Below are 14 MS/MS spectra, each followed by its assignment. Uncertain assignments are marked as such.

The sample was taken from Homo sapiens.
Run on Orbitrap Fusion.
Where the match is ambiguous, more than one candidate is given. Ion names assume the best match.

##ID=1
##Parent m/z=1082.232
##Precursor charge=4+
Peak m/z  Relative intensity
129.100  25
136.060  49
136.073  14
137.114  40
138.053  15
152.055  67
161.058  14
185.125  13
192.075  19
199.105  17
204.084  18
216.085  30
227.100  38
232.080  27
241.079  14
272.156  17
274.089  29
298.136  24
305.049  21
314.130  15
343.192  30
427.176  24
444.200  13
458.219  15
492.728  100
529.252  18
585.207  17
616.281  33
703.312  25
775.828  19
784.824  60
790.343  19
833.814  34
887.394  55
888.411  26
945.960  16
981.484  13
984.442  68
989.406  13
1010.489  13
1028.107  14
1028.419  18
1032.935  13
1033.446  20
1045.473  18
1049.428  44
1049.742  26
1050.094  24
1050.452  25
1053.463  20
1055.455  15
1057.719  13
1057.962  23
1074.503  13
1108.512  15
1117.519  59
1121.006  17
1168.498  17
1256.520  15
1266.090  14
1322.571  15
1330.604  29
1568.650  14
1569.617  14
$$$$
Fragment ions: nothing assigned
Candidate: unassigned
Neutral mass: 4324.899 Da

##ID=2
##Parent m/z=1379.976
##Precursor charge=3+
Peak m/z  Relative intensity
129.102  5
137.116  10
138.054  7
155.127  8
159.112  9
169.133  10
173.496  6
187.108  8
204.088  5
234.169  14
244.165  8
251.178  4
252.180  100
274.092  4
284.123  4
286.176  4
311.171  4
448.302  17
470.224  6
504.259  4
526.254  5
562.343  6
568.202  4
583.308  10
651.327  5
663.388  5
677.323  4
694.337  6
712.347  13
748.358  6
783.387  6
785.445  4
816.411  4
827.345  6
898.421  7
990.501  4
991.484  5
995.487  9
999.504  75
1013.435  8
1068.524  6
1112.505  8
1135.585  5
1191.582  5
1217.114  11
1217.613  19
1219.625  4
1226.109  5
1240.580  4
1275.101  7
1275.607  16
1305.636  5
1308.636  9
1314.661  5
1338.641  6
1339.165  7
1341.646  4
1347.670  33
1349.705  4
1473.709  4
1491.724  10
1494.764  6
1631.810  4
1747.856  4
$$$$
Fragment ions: 137.116 -> y1-H2O, 155.127 -> y1, 159.112 -> a2, 187.108 -> b2, 234.169 -> y2-H2O, 252.180 -> y2, 286.176 -> b3, 311.171 -> internal-NPV, 448.302 -> y4, 470.224 -> b5-H3PO4, 504.259 -> internal-PPATH, 562.343 -> y5, 568.202 -> b5, 583.308 -> b6-H3PO4, 651.327 -> internal-PPATHF, 663.388 -> y6, 712.347 -> b7-H3PO4, 783.387 -> b8-H3PO4, 816.411 -> y14 2+, 898.421 -> b9-H3PO4, 990.501 -> y18-H2O 2+, 999.504 -> y18 2+, 1013.435 -> b10-H3PO4, 1112.505 -> b11-H3PO4, 1226.109 -> y23-H3PO4 2+, 1275.101 -> y23 2+, 1275.607 -> y23 2+ isotope, 1305.636 -> b13-H3PO4, 1347.670 -> y12, 1491.724 -> b15-H3PO4, 1494.764 -> y13, 1631.810 -> y14
Candidate: SVVS[Phospho]DLEADDVK[Label:13C(6)15N(2)]GSVPLSSS[Phospho]PPATHFPDETEITNPVPK[Label:13C(6)15N(2)]
Reliability: 65%
Close rivals: SVVS[Phospho]DLEADDVK[Label:13C(6)15N(2)]GSVPLS[Phospho]SSPPATHFPDETEITNPVPK[Label:13C(6)15N(2)], 15%; SVVS[Phospho]DLEADDVK[Label:13C(6)15N(2)]GSVPLSS[Phospho]SPPATHFPDETEITNPVPK[Label:13C(6)15N(2)], 10%
Protein: DNA topoisomerase 2-alpha (TOP2A, P11388)
Residues: 1374-1411
Neutral mass: 4136.906 Da

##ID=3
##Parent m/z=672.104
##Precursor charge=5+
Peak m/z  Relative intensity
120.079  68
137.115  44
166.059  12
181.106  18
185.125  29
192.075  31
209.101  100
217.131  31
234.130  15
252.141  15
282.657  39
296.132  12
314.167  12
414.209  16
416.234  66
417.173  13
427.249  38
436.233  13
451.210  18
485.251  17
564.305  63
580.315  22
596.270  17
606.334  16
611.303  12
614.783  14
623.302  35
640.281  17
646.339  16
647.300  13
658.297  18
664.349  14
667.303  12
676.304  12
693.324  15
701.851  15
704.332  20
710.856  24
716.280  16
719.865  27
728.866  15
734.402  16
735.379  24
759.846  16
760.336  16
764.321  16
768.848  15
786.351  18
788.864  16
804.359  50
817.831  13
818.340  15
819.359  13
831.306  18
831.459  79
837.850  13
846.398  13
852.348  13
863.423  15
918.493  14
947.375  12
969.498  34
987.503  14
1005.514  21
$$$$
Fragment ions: 120.079 -> Imm-F, 181.106 -> a2, 185.125 -> y1, 209.101 -> b2, 252.141 -> internal-K[Label:13C(6)15N(2)]D, 282.657 -> y4 2+, 296.132 -> b3, 314.167 -> y2, 416.234 -> y7 2+, 417.173 -> internal-PFGD, 427.249 -> y3, 451.210 -> b8 2+, 564.305 -> y4, 611.303 -> y10 2+, 658.297 -> b6-H2O, 676.304 -> b6, 704.332 -> y12 2+, 719.865 -> y13-H3PO4 2+, 734.402 -> y6, 759.846 -> y13-H2O 2+, 760.336 -> y13-H2O 2+ isotope, 768.848 -> y13 2+, 786.351 -> b7-H2O, 804.359 -> b7, 817.831 -> b15 2+, 818.340 -> b15 2+ isotope, 819.359 -> y22 3+, 831.459 -> y7, 852.348 -> b16-H2O 2+, 918.493 -> y8, 987.503 -> y9-H3PO4
Candidate: AHSEK[Label:13C(6)15N(2)]DQPPFGDSDDSVEADK[Label:13C(6)15N(2)]S[Phospho]SPGIHLER[Label:13C(6)15N(4)]
Reliability: 55%
Close rivals: AHSEK[Label:13C(6)15N(2)]DQPPFGDSDDSVEADK[Label:13C(6)15N(2)]SS[Phospho]PGIHLER[Label:13C(6)15N(4)], 30%; AHSEK[Label:13C(6)15N(2)]DQPPFGDSDDS[Phospho]VEADK[Label:13C(6)15N(2)]SSPGIHLER[Label:13C(6)15N(4)], 10%
Protein: Mediator of DNA damage checkpoint protein 1 (MDC1, Q14676)
Residues: 483-512
Neutral mass: 3355.484 Da

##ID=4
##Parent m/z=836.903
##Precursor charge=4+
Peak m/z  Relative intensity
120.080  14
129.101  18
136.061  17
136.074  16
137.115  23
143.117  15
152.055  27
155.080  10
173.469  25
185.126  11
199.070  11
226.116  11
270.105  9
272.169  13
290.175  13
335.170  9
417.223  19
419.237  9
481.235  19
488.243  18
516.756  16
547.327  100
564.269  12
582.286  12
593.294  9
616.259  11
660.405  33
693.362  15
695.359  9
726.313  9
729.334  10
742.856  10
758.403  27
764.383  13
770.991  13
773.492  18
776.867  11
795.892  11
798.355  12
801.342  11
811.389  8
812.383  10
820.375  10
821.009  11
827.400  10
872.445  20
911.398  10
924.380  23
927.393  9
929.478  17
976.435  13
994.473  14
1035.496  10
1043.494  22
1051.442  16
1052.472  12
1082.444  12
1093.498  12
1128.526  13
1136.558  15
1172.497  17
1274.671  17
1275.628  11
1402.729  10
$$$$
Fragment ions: 120.080 -> Imm-F, 129.101 -> y1-H2O, 155.080 -> b2, 335.170 -> b4-H2O, 481.235 -> b5, 547.327 -> y4, 564.269 -> b6-H2O, 582.286 -> b6, 660.405 -> y5, 693.362 -> y12-NH3 2+, 695.359 -> b7, 758.403 -> y13 2+, 764.383 -> b8-H3PO4, 773.492 -> y6, 812.383 -> prec-H3PO4 4+, 872.445 -> y15 2+, 929.478 -> y16 2+, 1136.558 -> y20 2+, 1274.671 -> y11, 1402.729 -> y12
Candidate: PGPTQTLS[Phospho]PNGENNNDIIQDNNGTIIPFRK
Reliability: 99%
Close rivals: none in contention
Protein: Microtubule-associated protein RP/EB family member 2 (MAPRE2, Q15555)
Residues: 2-31
Neutral mass: 3343.583 Da

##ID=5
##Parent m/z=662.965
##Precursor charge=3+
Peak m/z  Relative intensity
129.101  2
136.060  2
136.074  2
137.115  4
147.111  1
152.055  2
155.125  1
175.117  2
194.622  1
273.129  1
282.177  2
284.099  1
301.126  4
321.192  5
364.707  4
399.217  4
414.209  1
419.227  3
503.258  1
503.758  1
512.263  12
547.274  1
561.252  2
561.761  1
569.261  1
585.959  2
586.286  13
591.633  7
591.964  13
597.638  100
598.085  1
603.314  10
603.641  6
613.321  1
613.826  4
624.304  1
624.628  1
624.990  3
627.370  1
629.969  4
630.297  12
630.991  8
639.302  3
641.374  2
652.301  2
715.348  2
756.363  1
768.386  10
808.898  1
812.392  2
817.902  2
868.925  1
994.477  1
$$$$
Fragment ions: nothing assigned
Candidate: no peptide assigned
Neutral mass: 1985.873 Da

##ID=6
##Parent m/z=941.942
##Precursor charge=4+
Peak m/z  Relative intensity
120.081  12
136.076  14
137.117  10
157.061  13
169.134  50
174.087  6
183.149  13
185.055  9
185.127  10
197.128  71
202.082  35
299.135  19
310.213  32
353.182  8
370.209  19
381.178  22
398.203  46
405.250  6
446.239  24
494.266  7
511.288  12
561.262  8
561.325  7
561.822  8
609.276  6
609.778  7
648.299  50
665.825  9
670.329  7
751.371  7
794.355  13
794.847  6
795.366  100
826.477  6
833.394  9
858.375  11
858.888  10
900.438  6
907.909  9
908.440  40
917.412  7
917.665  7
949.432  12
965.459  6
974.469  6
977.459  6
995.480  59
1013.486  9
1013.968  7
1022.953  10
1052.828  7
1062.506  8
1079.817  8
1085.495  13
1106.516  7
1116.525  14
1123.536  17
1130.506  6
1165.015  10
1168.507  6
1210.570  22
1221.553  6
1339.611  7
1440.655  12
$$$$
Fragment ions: nothing assigned
Candidate: unknown
Neutral mass: 3763.739 Da

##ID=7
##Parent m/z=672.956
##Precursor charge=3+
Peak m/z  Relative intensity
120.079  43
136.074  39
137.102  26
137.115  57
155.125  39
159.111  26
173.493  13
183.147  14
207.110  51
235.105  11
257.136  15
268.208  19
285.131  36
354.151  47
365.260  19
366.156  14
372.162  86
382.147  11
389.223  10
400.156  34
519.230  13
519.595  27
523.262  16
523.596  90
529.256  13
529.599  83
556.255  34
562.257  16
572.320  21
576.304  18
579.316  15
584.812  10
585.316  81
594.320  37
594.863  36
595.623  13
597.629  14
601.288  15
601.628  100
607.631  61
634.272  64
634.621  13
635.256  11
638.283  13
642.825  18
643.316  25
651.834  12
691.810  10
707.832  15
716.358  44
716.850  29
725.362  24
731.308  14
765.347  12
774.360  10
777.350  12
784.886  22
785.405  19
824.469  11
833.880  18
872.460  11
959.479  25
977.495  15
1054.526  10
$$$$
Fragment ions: nothing assigned
Candidate: no confident match
Neutral mass: 2015.846 Da

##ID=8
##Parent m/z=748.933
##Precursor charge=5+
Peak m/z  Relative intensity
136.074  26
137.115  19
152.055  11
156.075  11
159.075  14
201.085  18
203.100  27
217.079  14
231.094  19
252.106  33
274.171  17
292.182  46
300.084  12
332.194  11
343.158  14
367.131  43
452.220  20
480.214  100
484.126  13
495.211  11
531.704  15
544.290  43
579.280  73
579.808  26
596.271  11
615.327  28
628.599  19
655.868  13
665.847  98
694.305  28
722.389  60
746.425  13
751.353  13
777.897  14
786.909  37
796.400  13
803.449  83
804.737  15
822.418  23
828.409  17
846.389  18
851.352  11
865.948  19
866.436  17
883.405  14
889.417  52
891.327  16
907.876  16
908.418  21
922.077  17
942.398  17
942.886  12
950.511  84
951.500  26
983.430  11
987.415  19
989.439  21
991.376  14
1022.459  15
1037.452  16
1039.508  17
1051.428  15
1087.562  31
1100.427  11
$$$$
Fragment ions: 137.115 -> y1-H2O, 159.075 -> internal-GT, 201.085 -> internal-AE, 252.106 -> b2, 274.171 -> y2-H2O, 292.182 -> y2, 343.158 -> internal-NDI, 367.131 -> b3, 452.220 -> a4, 480.214 -> b4, 544.290 -> y11 2+, 579.280 -> b5, 579.808 -> y12 2+, 615.327 -> y13 2+, 665.847 -> y14 2+, 694.305 -> b6, 722.389 -> y15 2+, 746.425 -> y8, 777.897 -> y16-H2O 2+, 786.909 -> y16 2+, 803.449 -> y9, 804.737 -> y24 3+, 822.418 -> y17 2+, 828.409 -> y25 3+, 865.948 -> y18 2+, 866.436 -> y18 2+ isotope, 950.511 -> y10, 951.500 -> y10 isotope, 1087.562 -> y11, 1100.427 -> b20-H3PO4 2+
Candidate: HNDIVDS[Phospho]DS[Phospho]DAEDR[Label:13C(6)15N(4)]GTLSAELTAAHFGGGGGLLHK[Label:13C(6)15N(2)]
Reliability: 50%
Close rivals: HNDIVDSDS[Phospho]DAEDR[Label:13C(6)15N(4)]GT[Phospho]LSAELTAAHFGGGGGLLHK[Label:13C(6)15N(2)], 15%; HNDIVDS[Phospho]DSDAEDR[Label:13C(6)15N(4)]GT[Phospho]LSAELTAAHFGGGGGLLHK[Label:13C(6)15N(2)], 15%; HNDIVDSDS[Phospho]DAEDR[Label:13C(6)15N(4)]GTLS[Phospho]AELTAAHFGGGGGLLHK[Label:13C(6)15N(2)], 10%
Protein: Nucleolar protein 14 (NOP14, P78316)
Residues: 140-174
Neutral mass: 3739.629 Da

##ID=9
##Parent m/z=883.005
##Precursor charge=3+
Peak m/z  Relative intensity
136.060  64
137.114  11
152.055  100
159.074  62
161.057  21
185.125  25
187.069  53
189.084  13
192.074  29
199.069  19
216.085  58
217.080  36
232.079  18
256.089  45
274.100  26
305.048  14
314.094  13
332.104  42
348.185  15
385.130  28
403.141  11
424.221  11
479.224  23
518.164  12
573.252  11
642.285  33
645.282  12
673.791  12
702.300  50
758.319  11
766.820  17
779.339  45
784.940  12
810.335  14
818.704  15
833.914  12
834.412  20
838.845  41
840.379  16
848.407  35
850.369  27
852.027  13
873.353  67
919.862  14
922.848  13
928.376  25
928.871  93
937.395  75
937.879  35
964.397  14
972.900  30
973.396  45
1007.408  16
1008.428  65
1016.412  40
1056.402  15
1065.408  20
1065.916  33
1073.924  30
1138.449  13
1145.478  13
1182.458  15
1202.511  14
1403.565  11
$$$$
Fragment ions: 159.074 -> a2, 185.125 -> y1, 187.069 -> b2, 189.084 -> internal-SE-CO, 199.069 -> internal-SE-H2O, 217.080 -> internal-SE, 256.089 -> b3-H2O, 274.100 -> b3, 314.094 -> internal-SED-H2O, 332.104 -> internal-SED, 348.185 -> y2, 385.130 -> b4-H2O, 403.141 -> b4, 479.224 -> y3, 518.164 -> b5, 573.252 -> y9 2+, 642.285 -> y4, 645.282 -> y11 2+, 673.791 -> y12 2+, 702.300 -> y13 2+, 758.319 -> y14-NH3 2+, 766.820 -> y14 2+, 779.339 -> y5, 810.335 -> y15 2+, 838.845 -> y16 2+, 850.369 -> y6, 873.353 -> y17-H3PO4 2+, 937.395 -> y7, 972.900 -> y19-H3PO4 2+, 973.396 -> y19-H3PO4 2+ isotope, 1008.428 -> y8, 1016.412 -> y20-H3PO4 2+, 1056.402 -> y20-H2O 2+, 1065.408 -> y20 2+, 1065.916 -> y20 2+ isotope, 1073.924 -> y21-H3PO4 2+, 1138.449 -> y22-H3PO4 2+, 1145.478 -> y9, 1202.511 -> y10, 1403.565 -> y13
Candidate: DASEDSAQS[Phospho]GSEGGSGHASAHYMYR[Label:13C(6)15N(4)]
Reliability: 98%
Close rivals: none in contention
Protein: Hypermethylated in cancer 2 protein (HIC2, Q96JB3)
Residues: 404-428
Neutral mass: 2645.993 Da

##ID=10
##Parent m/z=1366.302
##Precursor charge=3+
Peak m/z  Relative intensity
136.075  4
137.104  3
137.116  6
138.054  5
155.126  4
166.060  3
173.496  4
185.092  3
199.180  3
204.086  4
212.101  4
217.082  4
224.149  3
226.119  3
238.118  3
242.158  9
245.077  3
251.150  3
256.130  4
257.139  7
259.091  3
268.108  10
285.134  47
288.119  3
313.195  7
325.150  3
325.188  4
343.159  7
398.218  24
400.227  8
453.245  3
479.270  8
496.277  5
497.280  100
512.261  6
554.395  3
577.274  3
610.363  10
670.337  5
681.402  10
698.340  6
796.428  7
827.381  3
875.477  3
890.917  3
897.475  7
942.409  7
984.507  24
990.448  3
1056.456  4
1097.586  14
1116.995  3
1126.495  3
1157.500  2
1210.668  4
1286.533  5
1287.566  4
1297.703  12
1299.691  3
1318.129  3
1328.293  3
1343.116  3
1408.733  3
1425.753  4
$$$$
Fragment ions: 137.116 -> y1-H2O, 155.126 -> y1, 185.092 -> internal-PS, 212.101 -> internal-NP, 217.082 -> internal-ES, 224.149 -> y2-H2O, 238.118 -> internal-PSA-H2O, 242.158 -> y2, 245.077 -> internal-ED, 251.150 -> internal-HI, 256.130 -> internal-PSA, 257.139 -> a2, 285.134 -> b2, 288.119 -> internal-AES, 313.195 -> y3, 325.188 -> internal-PNL, 343.159 -> internal-PSAS, 398.218 -> b3, 400.227 -> y4, 453.245 -> internal-PNLQ, 479.270 -> y5-H2O, 497.280 -> y5, 512.261 -> b4, 610.363 -> y6, 670.337 -> a5, 681.402 -> y7, 698.340 -> b5, 796.428 -> y8, 827.381 -> b6, 875.477 -> y17 2+, 897.475 -> y9, 942.409 -> b7, 984.507 -> y10, 990.448 -> b16 2+, 1056.456 -> b8, 1097.586 -> y11, 1157.500 -> b9, 1210.668 -> y12, 1286.533 -> b10, 1297.703 -> y13, 1408.733 -> y14-NH3, 1425.753 -> y14
Candidate: FHINWEDNTEK[Label:13C(6)15N(2)]LEDAESS[Phospho]NPNLQSLLSTDALPSASK[Label:13C(6)15N(2)]
Reliability: 55%
Close rivals: FHINWEDNTEK[Label:13C(6)15N(2)]LEDAES[Phospho]SNPNLQSLLSTDALPSASK[Label:13C(6)15N(2)], 45%
Protein: Histone chaperone ASF1A (ASF1A, Q9Y294)
Residues: 149-184
Neutral mass: 4095.884 Da

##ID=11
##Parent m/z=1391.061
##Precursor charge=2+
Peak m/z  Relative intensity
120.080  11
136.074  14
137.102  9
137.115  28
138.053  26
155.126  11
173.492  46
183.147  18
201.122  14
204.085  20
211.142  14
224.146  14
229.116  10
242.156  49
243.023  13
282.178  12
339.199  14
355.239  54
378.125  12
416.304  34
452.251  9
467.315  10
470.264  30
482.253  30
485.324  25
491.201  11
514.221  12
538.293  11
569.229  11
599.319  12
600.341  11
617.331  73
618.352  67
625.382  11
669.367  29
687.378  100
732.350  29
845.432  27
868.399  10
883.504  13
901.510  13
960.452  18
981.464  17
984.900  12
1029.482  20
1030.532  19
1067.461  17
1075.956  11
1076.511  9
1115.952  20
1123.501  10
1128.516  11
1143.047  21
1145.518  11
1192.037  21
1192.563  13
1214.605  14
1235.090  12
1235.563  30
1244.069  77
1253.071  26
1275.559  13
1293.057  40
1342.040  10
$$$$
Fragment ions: 120.080 -> Imm-F, 137.115 -> y1-H2O, 155.126 -> y1, 201.122 -> internal-IS, 224.146 -> y2-H2O, 229.116 -> internal-DL, 242.156 -> y2, 355.239 -> y3, 378.125 -> internal-DFD, 416.304 -> internal-LR[Label:13C(6)15N(4)]K[Label:13C(6)15N(2)], 452.251 -> y4-H2O, 470.264 -> y4, 482.253 -> b4, 491.201 -> internal-DLDF, 599.319 -> y5-H2O, 600.341 -> b5-H2O, 617.331 -> y5, 618.352 -> b5, 687.378 -> b6-H3PO4, 732.350 -> y6, 845.432 -> y7, 883.504 -> b8-H3PO4, 960.452 -> y8, 981.464 -> b8, 1029.482 -> y9-H3PO4, 1030.532 -> b9-H3PO4, 1128.516 -> b9, 1342.040 -> prec-H3PO4 2+
Candidate: SDLR[Label:13C(6)15N(4)]K[Label:13C(6)15N(2)]S[Phospho]PVFS[Phospho]DEDS[Phospho]DLDFDISK[Label:13C(6)15N(2)]
Reliability: 98%
Close rivals: none in contention
Protein: U3 small nucleolar ribonucleoprotein protein MPP10 (MPHOSPH10, O00566)
Residues: 158-179
Neutral mass: 2780.107 Da

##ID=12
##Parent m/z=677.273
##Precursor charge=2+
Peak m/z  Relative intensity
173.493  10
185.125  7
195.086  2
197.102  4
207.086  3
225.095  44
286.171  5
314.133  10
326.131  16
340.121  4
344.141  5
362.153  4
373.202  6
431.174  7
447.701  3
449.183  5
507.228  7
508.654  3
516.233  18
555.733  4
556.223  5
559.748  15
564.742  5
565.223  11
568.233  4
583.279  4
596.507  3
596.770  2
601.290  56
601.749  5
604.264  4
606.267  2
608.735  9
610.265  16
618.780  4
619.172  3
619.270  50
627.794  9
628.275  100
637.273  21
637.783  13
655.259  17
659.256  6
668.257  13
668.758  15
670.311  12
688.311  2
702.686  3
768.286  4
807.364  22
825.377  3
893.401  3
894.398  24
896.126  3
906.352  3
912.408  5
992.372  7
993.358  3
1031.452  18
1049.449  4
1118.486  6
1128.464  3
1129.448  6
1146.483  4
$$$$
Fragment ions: 185.125 -> y1, 197.102 -> a2, 207.086 -> b2-H2O, 225.095 -> b2, 286.171 -> y2, 344.141 -> b3-H2O, 362.153 -> b3, 373.202 -> y3, 431.174 -> b4-H2O, 447.701 -> y8-H3PO4 2+, 449.183 -> b4, 516.233 -> y9-H3PO4 2+, 559.748 -> y10-H3PO4 2+, 565.223 -> y9 2+, 568.233 -> b5-H2O, 583.279 -> y5-H2O, 601.290 -> y5, 608.735 -> y10 2+, 628.275 -> prec-H3PO4 2+, 655.259 -> b6-H3PO4, 668.257 -> prec-H2O 2+, 668.758 -> prec-H2O 2+ isotope, 670.311 -> y6-H3PO4, 768.286 -> y6, 807.364 -> y7-H3PO4, 894.398 -> y8-H3PO4, 992.372 -> y8, 1031.452 -> y9-H3PO4, 1118.486 -> y10-H3PO4
Candidate: HSHSHS[Phospho]PMSTR[Label:13C(6)15N(4)]
Reliability: 99%
Close rivals: none in contention
Protein: Transformer-2 protein homolog beta (TRA2B, P62995)
Residues: 94-104
Neutral mass: 1352.531 Da

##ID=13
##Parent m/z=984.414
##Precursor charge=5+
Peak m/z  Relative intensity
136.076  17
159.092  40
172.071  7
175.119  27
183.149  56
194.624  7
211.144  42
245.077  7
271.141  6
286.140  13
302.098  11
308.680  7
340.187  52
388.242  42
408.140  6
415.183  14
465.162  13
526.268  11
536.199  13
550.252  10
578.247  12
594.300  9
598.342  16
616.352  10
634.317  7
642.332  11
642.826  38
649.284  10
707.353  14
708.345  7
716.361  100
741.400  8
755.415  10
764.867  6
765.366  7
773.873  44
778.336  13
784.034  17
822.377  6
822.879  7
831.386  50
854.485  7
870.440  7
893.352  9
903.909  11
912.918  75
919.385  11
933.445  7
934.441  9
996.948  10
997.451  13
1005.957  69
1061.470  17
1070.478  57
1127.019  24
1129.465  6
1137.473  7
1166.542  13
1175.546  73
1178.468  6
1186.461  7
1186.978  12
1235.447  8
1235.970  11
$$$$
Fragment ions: 136.076 -> Imm-Y, 159.092 -> Imm-W, 172.071 -> internal-GN, 175.119 -> y1, 183.149 -> internal-PL-CO, 194.624 -> y3 2+, 211.144 -> internal-PL, 245.077 -> internal-DE, 271.141 -> internal-VGN, 286.140 -> b3, 302.098 -> internal-GDE, 308.680 -> y5 2+, 340.187 -> internal-PLE, 388.242 -> y3, 408.140 -> internal-DEY, 415.183 -> b4, 465.162 -> internal-GDEY, 526.268 -> internal-PLEW, 550.252 -> a5, 578.247 -> b5, 594.300 -> y10 2+, 598.342 -> y5-H2O, 616.352 -> y5, 634.317 -> y11-NH3 2+, 642.826 -> y11 2+, 649.284 -> b6, 707.353 -> y12-H2O 2+, 716.361 -> y12 2+, 764.867 -> y13-H2O 2+, 765.366 -> y13-NH3 2+, 773.873 -> y13 2+, 784.034 -> y19 3+, 822.377 -> y14-H2O 2+, 822.879 -> y14-NH3 2+, 831.386 -> y14 2+, 893.352 -> b8, 903.909 -> y15-H2O 2+, 912.918 -> y15 2+, 933.445 -> y8-H2O, 934.441 -> y8-NH3, 996.948 -> y16-H2O 2+, 997.451 -> y16-NH3 2+, 1005.957 -> y16 2+, 1061.470 -> y17-H2O 2+, 1070.478 -> y17 2+, 1127.019 -> y18 2+, 1166.542 -> y19-H2O 2+, 1175.546 -> y19 2+, 1186.461 -> b21-H3PO4 2+, 1186.978 -> b21-H3PO4 2+ isotope, 1235.447 -> b21 2+
Candidate: IGDEYAEDS[Phospho]S[Phospho]DEEDIRNTVGNVPLEWYDDFPHVGYDLDGRR
Reliability: 55%
Close rivals: IGDEYAEDSS[Phospho]DEEDIRNT[Phospho]VGNVPLEWYDDFPHVGYDLDGRR, 25%; IGDEYAEDS[Phospho]SDEEDIRNT[Phospho]VGNVPLEWYDDFPHVGYDLDGRR, 20%
Protein: Ribosome biogenesis protein BOP1 (BOP1, Q14137)
Residues: 118-158
Neutral mass: 4917.034 Da

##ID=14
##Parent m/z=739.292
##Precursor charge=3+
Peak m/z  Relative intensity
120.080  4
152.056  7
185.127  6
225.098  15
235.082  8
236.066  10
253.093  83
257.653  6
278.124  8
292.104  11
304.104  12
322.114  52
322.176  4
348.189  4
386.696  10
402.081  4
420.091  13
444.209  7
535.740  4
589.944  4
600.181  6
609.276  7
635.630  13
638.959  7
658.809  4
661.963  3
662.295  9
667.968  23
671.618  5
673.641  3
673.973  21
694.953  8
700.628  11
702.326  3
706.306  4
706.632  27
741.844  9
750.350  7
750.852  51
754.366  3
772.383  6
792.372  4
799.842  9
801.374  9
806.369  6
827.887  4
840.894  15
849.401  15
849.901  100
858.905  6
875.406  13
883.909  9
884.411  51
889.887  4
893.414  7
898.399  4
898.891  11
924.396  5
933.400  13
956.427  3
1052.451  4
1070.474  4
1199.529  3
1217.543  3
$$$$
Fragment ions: 120.080 -> Imm-F, 185.127 -> y1, 225.098 -> a2, 235.082 -> b2-H2O, 253.093 -> b2, 257.653 -> y3 2+, 322.114 -> b3-H3PO4, 322.176 -> y4 2+, 348.189 -> y2, 386.696 -> y5 2+, 402.081 -> b3-H2O, 420.091 -> b3, 444.209 -> y6 2+, 535.740 -> y8-H3PO4 2+, 600.181 -> b5-H2O, 609.276 -> y9-H3PO4 2+, 658.809 -> y10-H3PO4 2+, 702.326 -> y11-H3PO4 2+, 706.632 -> prec-H3PO4 3+, 750.852 -> y12-H3PO4 2+, 772.383 -> y5, 799.842 -> y12 2+, 801.374 -> y13-H3PO4 2+, 849.901 -> y14-H3PO4 2+, 889.887 -> y14-H2O 2+, 898.891 -> y14 2+, 933.400 -> y15-H3PO4 2+, 956.427 -> y7-H3PO4, 1070.474 -> y8-H3PO4, 1217.543 -> y9-H3PO4
Candidate: DHS[Phospho]PTPSVFNS[Phospho]DEER[Label:13C(6)15N(4)]YR[Label:13C(6)15N(4)]
Reliability: 99%
Close rivals: none in contention
Protein: Pre-mRNA 3'-end-processing factor FIP1 (FIP1L1, Q6UN15)
Residues: 490-506
Neutral mass: 2214.854 Da